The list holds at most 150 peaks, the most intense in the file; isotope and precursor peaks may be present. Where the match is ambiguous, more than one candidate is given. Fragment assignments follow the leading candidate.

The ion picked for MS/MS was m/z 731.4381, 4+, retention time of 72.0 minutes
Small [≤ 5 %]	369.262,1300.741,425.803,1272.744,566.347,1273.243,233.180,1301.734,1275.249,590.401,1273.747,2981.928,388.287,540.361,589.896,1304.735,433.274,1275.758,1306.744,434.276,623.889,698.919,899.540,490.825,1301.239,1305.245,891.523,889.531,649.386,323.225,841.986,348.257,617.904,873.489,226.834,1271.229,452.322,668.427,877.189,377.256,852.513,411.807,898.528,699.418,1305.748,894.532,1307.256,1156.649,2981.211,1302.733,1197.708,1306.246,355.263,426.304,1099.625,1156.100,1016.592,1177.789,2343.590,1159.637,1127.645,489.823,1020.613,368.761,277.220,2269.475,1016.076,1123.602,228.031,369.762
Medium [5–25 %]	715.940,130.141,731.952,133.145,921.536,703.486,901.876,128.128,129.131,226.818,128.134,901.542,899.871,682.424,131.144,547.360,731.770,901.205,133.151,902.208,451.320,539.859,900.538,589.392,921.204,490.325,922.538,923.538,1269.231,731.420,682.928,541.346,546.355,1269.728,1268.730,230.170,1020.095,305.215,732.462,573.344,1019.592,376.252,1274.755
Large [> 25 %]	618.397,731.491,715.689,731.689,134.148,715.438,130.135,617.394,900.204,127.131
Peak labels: y(1)+ +K(+304.21) 451.32, y(2)+ +D 566.35, y(4)++ +K(+304.21)M(+15.99) 573.34, y(10)++ 873.49, b(1)++ +(+304.21)-K(+304.21) 369.26, b(2)++ +I 425.80, b(3)++ +E 490.33, b(4)++ +V 539.86, b(5)+ +V 1177.79, b(5)++ 589.39, b(6)++ +G 617.90, b(7)++ +E 682.42, b(11)++ 889.53, y(3)-CH4SO+ 649.39, y(4)-CH4SO++ 541.35, precursor-CH4SO++++ 715.44, whole tag 305.22, reporter ion 127.13, reporter ion 128.13, reporter ion 128.13, reporter ion 129.13, reporter ion 130.14, reporter ion 130.14, reporter ion 131.14, reporter ion 133.15, reporter ion 133.15, reporter ion 134.15, b(1)++ isotope 369.76, b(2)++ isotope 426.30, y(1)+ isotope 452.32, b(3)++ isotope 490.83, b(4)++ isotope 540.36, b(5)++ isotope 589.90, b(5)++ 2nd isotope 590.40, b(7)++ isotope 682.93, precursor-CH4SO++++ isotope 715.69, precursor-CH4SO++++ 2nd isotope 715.94
Sequences that fit:
- (+304.21)-K(+304.21)IEVVGEVISDK(+304.21)M(+15.99)DK(+304.21) (99%)
PTMs: a TMTpro tag on the N-terminus, a TMTpro tag on K1, a TMTpro tag on K12, oxidation on M13 and a TMTpro tag on K15; Elemental formula: C105[13C]28H228N22[15N]8O38S; Theoretical neutral mass: 2921.7254 Da; Precursor mass error: -0.7 ppm; Intensity explained: 40%; Bond coverage: 10 of 14; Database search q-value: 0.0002; Protein: Small ribosomal subunit protein uS17 (rpsQ, Q6MJ23); Position in protein: 10-24; Species: Bdellovibrio bacteriovorus; Stretches of unproven order: V8-D11, K12-M13

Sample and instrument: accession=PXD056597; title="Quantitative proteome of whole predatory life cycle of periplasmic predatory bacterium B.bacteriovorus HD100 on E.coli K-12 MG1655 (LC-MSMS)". This one is from Bdellovibrio bacteriovorus HD100. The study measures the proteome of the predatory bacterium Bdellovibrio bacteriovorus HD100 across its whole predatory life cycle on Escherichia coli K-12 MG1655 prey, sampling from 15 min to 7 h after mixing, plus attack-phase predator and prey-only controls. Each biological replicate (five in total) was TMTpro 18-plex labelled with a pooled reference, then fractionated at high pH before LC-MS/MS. Conditions of this sample: strain: HD100 and K-12 MG1655; material: cell pellet; genotype: wild type; medium: Ca/HEPES buffer. The peptides result from digestion with trypsin. The spectra were recorded on Orbitrap Fusion Lumos.